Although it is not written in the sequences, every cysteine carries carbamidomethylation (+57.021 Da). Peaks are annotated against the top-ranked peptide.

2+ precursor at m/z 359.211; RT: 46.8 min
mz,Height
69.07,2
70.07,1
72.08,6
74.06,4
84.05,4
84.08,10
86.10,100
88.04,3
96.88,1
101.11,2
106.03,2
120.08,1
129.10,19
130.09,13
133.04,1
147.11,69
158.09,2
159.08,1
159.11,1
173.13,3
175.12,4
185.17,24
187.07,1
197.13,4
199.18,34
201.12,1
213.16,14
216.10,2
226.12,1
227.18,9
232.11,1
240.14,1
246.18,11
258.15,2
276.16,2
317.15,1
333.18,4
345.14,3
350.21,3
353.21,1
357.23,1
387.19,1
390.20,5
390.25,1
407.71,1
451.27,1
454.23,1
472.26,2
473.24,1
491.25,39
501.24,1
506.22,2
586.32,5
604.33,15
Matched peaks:
  147.11 y1 +K
  276.16 y2 +E
  333.18 y3 +G
  390.20 y4 +G
  491.25 y5 +T
  604.33 y6 +L
  227.18 b2 +IL
  129.10 y1-18
  130.09 y1-17
  258.15 y2-18
  473.24 y5-18
  586.32 y6-18
  199.18 a2
  350.21 parent-18^2+
  159.08 TG internal
  187.07 GE internal
  216.10 TGG internal
  74.06 T immonium
  84.05 E-18 immonium
  84.08 K-17 immonium
  86.10 L/I immonium
  101.11 K immonium
Top candidate: ILTGGEK
Conf.: 0.99
Also possible: none found
Molecular formula: C31H56N8O11
Theoretical neutral mass: 716.4069 Da
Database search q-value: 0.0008
Protein's organism: Saccharomyces cerevisiae
Neutral mass: 716.407 Da

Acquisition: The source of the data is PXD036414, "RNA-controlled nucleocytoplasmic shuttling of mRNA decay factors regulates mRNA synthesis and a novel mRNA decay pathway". The sample comes from Saccharomyces cerevisiae. Sample conditions: treatment: anti-FLAG pull-down (bait Xrn1-FLAG); extract: SDS-PAGE in-gel tryptic digest. Proteolysis was carried out with trypsin. Instrument: Q Exactive (fragmentation by HCD).